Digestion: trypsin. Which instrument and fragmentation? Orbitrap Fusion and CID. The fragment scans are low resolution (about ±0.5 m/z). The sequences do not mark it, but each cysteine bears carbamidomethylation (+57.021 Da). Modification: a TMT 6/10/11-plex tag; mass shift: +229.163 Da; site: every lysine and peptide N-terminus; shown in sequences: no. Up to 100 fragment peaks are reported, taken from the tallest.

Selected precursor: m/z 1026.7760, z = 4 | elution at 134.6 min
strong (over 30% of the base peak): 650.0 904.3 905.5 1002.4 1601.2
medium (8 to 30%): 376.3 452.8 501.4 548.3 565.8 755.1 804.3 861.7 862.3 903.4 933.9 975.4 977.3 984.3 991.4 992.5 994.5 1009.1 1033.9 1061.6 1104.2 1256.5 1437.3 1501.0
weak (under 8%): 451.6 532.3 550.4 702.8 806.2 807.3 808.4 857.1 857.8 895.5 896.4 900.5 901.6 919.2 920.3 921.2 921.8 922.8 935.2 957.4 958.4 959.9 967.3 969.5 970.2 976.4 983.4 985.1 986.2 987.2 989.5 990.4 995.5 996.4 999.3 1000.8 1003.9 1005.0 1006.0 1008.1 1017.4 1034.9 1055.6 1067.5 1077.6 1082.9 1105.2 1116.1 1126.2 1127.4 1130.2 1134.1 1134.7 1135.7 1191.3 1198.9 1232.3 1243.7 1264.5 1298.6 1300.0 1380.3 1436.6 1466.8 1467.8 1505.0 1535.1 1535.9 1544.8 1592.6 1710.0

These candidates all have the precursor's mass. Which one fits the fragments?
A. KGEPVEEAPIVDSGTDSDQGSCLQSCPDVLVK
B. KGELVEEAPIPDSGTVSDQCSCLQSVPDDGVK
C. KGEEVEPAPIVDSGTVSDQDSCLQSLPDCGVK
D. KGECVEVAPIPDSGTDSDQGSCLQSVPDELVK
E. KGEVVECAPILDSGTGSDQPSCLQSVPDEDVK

C

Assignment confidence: confident
Assignments:
ion	m/z
y1	376.3
y3	532.3
y5	807.3
y6	904.3
y6^2	452.8
y7	1017.4
y8	1104.2
b5^2	501.4
b6^2	565.8
b8^2	650.0
b10^2	755.1
b11^2	804.3
b12^2	861.7
b13^2	905.5
b14^2	933.9
b16^2	1033.9
b17^2	1077.6
b20^2	1256.5
b21^2	1300.0
b23^2	1436.6
b24^2	1501.0
b26^2	1601.2
b5-18	983.4
b15^2 or b5-17	984.3
y5 13C	808.4
y8 13C	1105.2